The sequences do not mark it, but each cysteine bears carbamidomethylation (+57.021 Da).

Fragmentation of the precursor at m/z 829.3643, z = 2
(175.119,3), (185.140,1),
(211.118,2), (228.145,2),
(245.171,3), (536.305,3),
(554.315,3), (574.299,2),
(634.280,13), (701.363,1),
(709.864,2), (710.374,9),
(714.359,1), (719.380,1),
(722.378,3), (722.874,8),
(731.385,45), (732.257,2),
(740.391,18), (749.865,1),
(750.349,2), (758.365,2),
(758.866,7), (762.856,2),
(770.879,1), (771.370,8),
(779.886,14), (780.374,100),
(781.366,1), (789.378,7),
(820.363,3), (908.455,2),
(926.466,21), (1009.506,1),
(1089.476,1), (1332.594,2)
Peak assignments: no ion series assigned
Possible peptides: unidentified
Neutral mass: 1656.714 Da

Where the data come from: Sample from Mus musculus. Experimental condition: strain: E14TG2a embryonic stem cells; material: nuclear extract; genotype: control (no tagged E2F6); treatment: anti-HA immunoprecipitation. Spectrometer: Q Exactive Plus.